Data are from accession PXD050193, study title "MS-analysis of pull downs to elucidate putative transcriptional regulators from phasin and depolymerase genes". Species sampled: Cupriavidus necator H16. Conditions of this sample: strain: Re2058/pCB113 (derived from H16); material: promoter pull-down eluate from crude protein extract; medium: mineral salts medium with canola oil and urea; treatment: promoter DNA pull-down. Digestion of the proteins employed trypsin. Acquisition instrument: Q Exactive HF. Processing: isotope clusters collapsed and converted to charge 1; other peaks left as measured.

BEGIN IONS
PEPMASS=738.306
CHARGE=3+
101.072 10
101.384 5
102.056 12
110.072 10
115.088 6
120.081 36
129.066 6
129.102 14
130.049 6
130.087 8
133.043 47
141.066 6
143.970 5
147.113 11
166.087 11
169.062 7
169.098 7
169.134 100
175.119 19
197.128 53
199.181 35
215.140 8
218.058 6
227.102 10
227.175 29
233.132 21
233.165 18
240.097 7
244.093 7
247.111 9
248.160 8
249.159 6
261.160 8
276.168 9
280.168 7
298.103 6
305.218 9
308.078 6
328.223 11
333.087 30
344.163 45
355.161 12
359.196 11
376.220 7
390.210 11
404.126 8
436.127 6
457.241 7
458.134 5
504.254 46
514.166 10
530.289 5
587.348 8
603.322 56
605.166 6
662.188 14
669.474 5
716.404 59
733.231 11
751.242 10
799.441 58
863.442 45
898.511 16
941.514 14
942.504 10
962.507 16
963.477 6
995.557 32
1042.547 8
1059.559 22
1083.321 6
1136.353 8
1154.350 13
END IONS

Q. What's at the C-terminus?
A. Arginine (R)

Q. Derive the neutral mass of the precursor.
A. By the relation M = (m/z − 1.00728) × 3, M is 2211.896 Da.

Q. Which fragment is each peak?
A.
716.404: y6
799.441: y7-CH4SO
603.322: y5
133.043: imm. C(cam)
504.254: y4
344.163: internal PVM[Oxidation]
863.442: y7
333.087: internal C[Carbamidomethyl]GD
1059.559: y9
175.119: y1
962.507: y8
898.511: y8-CH4SO
662.188: b6-H2O
1154.350: b11
102.056: a1
733.231: b7-H2O
390.210: y3
751.242: b7
276.168: y2
404.126: internal AC[Carbamidomethyl]GD
1042.547: y9-NH3
1136.353: b11-H2O
244.093: internal GDA
169.062: b2-H2O
1083.321: b10
298.103: b3-H2O
605.166: b5-H2O
530.289: y9 2+
458.134: b4-H2O

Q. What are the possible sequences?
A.
1. EGEC[Carbamidomethyl]M[Oxidation]GAC[Carbamidomethyl]GDAPVM[Oxidation]IVNNTR (confident, 99%)

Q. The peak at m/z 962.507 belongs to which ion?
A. It is y8 at m/z 962.507: the last 8 residues (VMIVNNTR), charge 1+.

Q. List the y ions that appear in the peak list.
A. y1, y2, y3, y4, y5, y6, y7, y8 and y9.

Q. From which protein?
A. NADH dehydrogenase chain E (nuoE, Q0KCS6), residues 122 to 141.

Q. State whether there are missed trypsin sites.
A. Count: 0.